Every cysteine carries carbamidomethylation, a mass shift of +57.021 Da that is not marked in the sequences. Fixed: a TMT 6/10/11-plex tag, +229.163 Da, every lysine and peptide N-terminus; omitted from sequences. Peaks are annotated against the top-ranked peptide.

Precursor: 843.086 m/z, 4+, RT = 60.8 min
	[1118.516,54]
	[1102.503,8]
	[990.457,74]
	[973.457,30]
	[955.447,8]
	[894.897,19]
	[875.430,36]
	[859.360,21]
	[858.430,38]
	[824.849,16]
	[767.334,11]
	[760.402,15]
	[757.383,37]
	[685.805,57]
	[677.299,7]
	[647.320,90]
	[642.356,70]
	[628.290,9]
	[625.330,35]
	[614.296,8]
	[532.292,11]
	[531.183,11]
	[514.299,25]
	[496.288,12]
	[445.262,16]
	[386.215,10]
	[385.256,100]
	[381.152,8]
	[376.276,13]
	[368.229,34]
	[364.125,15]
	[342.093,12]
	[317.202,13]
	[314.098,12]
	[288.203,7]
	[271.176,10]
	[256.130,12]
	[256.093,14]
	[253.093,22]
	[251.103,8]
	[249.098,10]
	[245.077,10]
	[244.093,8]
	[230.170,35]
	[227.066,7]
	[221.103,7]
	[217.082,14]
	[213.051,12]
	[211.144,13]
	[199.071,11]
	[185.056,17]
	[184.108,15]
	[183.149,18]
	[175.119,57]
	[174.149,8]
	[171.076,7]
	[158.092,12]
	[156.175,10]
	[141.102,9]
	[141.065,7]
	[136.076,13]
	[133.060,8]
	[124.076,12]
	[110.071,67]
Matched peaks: 385.256 y3 | 647.320 b4 | 990.457 b7 | 642.356 y5 | 110.071 Imm-H | 175.119 y1 | 685.805 b10++ | 1118.516 b8 | 858.430 y7 | 757.383 y6 | 875.430 b6 | 625.330 y5-NH3 | 230.170 whole tag | 368.229 y3-NH3 | 973.457 y8 | 514.299 y4 | 253.093 HD internal | 859.360 b13-H3PO4++ | 183.149 PL-CO internal | 824.849 b12++ | 445.262 b2 | 760.402 b5 | 217.082 DT internal | 136.076 Imm-Y | 211.144 PL internal | 317.202 b1 | 158.092 y1-NH3 | 496.288 y4-H2O | 532.292 b3 | 199.071 DT-H2O internal | 531.183 HDYD internal | 767.334 b11++ | 245.077 DE internal | 271.176 y2-NH3 | 628.290 b9++ | 955.447 y8-H2O | 1102.503 y9 | 244.093 DQ internal | 381.152 DQH internal | 227.066 DE-H2O internal | 288.203 y2
ID: SQSDLDDQHDYDS[Phospho]VAS[Phospho]DEDTDQEPLR, 99%
Calculated mass: 3368.3082 Da; Bond coverage: 21 of 25; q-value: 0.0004; From protein: ARF GTPase-activating protein GIT1 (GIT1, Q9Y2X7); Order taken from the database: S13-D17

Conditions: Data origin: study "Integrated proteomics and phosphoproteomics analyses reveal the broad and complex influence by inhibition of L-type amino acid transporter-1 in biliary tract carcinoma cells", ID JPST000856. The sample was sourced from Homo sapiens. Conditions of this sample: strain: KKU-100; material: biliary tract cancer cells; extract: IMAC phosphopeptide enrichment. Proteolysis was carried out with trypsin. What were the spectra measured on? Q Exactive.